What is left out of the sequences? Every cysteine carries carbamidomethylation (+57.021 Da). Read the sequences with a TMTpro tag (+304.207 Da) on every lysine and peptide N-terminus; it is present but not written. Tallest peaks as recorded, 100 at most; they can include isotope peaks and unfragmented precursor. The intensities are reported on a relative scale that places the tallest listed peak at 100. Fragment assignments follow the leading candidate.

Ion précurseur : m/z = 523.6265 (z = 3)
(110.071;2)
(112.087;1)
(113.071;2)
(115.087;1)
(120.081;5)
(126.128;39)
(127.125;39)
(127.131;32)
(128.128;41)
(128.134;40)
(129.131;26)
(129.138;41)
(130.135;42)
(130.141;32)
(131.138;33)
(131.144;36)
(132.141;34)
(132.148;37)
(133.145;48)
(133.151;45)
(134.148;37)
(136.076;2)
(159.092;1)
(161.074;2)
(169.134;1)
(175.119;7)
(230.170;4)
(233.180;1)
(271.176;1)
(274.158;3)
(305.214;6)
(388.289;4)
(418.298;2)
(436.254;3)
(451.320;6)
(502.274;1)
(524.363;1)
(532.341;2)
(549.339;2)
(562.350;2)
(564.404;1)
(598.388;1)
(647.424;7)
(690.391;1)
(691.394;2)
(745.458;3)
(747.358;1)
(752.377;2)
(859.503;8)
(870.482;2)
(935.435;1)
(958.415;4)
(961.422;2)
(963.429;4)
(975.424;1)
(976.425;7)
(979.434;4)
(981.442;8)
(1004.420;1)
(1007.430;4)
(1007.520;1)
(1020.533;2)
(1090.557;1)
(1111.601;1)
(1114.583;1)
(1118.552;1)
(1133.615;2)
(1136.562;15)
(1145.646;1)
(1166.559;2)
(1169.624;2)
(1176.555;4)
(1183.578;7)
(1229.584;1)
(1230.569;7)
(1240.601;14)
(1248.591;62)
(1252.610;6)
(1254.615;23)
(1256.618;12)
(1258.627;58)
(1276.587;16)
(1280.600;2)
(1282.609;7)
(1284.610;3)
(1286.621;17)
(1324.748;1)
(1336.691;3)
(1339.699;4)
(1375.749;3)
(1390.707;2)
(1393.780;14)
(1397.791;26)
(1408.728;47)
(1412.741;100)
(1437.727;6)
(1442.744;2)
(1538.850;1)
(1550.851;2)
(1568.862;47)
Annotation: none
Best candidate: unassigned

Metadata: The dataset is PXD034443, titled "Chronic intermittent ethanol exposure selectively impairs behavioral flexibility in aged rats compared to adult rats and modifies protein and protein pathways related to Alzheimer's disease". The material is from Rattus norvegicus. Experimental condition: material: hippocampus; time: young adult (8 weeks old at start); tmt mix: ethanol gavage and water gavage rats; fraction: 16. Enzyme: trypsin. Instrument | Q Exactive HF.